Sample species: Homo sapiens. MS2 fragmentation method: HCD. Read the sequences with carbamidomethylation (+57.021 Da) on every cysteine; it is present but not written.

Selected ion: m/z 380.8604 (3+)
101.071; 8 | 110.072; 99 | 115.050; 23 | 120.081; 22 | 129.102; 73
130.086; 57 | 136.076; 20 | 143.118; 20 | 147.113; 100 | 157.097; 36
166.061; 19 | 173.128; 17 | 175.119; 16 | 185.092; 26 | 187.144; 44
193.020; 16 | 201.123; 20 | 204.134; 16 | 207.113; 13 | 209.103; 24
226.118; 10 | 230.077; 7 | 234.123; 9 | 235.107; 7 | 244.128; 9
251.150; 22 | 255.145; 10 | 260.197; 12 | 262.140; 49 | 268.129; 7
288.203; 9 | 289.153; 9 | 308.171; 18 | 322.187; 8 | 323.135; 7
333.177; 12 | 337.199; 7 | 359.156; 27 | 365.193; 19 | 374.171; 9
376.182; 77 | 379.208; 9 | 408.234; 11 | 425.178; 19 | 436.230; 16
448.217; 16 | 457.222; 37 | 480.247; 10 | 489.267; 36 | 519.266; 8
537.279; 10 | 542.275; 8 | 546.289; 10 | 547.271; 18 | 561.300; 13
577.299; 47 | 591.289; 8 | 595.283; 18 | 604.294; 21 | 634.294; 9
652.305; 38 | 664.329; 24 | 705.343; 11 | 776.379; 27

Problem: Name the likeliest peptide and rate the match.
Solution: GGIHATDLNDK (high)

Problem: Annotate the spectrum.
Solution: 110.072 -> immonium H, 115.050 -> b2, 129.102 -> y1-H2O, 130.086 -> y1-NH3, 147.113 -> y1, 209.103 -> HA internal, 230.077 -> ND internal, 244.128 -> y2-H2O, 251.150 -> IH internal, 262.140 -> y2, 308.171 -> GIH internal, 322.187 -> IHA internal, 337.199 -> a4, 359.156 -> y3-NH3, 365.193 -> b4, 376.182 -> y3, 379.208 -> GIHA internal, 408.234 -> a5, 425.178 -> HATD internal, 436.230 -> b5, 448.217 -> y8-H2O²⁺, 457.222 -> y8²⁺, 489.267 -> y4, 519.266 -> b6-H2O, 537.279 -> b6, 542.275 -> y10²⁺, 604.294 -> y5, 634.294 -> b7-H2O, 652.305 -> b7, 705.343 -> y6, 776.379 -> y7

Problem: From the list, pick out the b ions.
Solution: b2, b4, b5, b6 and b7.

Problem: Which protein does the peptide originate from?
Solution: Cystatin-D (CST5, P28325), residues 32 to 42.

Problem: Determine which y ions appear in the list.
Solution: y1, y2, y3, y4, y5, y6, y7, y8 and y10.